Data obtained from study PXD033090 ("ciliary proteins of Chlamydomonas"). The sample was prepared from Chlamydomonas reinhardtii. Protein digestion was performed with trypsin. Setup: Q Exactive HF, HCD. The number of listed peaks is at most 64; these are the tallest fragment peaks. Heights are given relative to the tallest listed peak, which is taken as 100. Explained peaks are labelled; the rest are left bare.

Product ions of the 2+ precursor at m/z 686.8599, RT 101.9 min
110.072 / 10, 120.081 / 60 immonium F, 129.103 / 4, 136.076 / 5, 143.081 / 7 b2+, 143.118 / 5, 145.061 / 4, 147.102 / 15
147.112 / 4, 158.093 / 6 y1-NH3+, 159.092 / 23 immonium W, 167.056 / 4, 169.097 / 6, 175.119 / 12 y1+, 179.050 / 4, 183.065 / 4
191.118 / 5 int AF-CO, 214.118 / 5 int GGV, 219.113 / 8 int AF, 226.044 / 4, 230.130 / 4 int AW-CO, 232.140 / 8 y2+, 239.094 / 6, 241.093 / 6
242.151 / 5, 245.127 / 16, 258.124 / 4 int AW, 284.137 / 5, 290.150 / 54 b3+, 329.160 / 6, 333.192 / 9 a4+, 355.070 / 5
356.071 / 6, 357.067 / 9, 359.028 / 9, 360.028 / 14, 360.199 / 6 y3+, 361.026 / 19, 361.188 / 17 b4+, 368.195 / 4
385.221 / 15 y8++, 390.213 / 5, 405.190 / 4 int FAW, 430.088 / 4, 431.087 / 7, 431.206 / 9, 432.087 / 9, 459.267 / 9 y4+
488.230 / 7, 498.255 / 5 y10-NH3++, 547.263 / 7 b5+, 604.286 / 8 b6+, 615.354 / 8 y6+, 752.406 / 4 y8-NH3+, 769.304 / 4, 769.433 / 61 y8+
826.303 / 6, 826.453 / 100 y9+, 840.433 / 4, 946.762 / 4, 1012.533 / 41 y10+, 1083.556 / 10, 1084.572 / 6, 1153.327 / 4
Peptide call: AAFAWGPGGVVQGR (confident, 99%)
Modifications: none
Explained intensity: 66%
From protein: Polycystin cation channel PKD1/PKD2 domain-containing protein (CHLRE_12g539650v5, A0A2K3D706)
Protein's organism: Chlamydomonas reinhardtii
Order not shown by the fragments: P7-G8, G9-V10